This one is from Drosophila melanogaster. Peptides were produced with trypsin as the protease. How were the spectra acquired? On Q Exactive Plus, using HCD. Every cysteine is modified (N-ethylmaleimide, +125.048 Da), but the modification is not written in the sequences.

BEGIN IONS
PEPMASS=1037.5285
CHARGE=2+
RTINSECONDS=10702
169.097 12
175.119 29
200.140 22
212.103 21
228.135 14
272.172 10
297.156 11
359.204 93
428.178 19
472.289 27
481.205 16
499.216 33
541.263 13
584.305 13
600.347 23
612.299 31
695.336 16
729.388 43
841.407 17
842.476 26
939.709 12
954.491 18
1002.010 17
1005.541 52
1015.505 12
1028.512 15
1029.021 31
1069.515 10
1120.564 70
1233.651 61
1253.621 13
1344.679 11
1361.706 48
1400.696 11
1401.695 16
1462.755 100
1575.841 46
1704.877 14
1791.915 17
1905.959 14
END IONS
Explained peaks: y1 +R 175.119 | y3 +PS 359.204 | y4 +L 472.289 | y5 +Q 600.347 | y6 +E 729.388 | y7 +I 842.476 | y8 +Y 1005.541 | y9 +D 1120.564 | y10 +L 1233.651 | y11 +Q 1361.706 | y12 +T 1462.755 | y13 +L 1575.841 | y14 +E 1704.877 | y15 +S 1791.915 | y16 +N 1905.959 | y17++ +P 1002.010 | b2 +AP 169.097 | b5 +NSE 499.216 | b6 +L 612.299 | b8 +TQ 841.407 | b9 +L 954.491 | b10 +D 1069.515 | y11-NH3 1344.679 | b5-H2O 481.205 | b7-H2O 695.336 | a6 584.305 | parent-NH3++ 1029.021 | int. PN 212.103 | int. PNSE 428.178 | int. PNSEL 541.263
Candidates, best first:
* APNSELTQLDYIEQLPSR, near certain, 99%
PTMs: none
Molecular formula: C90H144N24O32
Calculated mass: 2073.0378 Da
Error: +2.2 ppm
Cleavages seen: 16 of 17
Protein: E3 ubiquitin-protein ligase UBR1 (Ubr1, Q9VX91)
Measured neutral mass: 2073.042 Da